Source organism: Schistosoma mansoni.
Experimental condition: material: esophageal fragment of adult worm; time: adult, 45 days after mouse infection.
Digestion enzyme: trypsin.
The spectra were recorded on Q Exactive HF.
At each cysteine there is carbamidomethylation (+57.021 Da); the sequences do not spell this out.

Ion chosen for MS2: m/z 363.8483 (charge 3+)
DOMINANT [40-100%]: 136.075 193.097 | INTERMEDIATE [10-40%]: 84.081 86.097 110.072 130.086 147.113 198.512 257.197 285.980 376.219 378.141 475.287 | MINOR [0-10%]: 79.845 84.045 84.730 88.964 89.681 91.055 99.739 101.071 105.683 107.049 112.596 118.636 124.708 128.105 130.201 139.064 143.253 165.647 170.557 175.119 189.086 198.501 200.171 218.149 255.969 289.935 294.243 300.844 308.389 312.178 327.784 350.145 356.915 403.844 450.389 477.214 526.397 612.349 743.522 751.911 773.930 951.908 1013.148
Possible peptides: {"GYQEHVSAAK": "98%"}
Molecular formula: C47H72N14O16; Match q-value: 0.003; Source protein: Vigilin (A0A5K4FAU6); Location: 1216-1225; Taxon: Schistosoma mansoni; Order not shown by the fragments: G1-E4, S7-A8
Marked peaks:
147.113: y1
218.149: y2
376.219: y4
475.287: y5
612.349: y6
130.086: y1-NH3
193.097: a2
84.045: E-H2O immonium
84.081: K-NH3 immonium
101.071: Q immonium
110.072: H immonium
136.075: Y immonium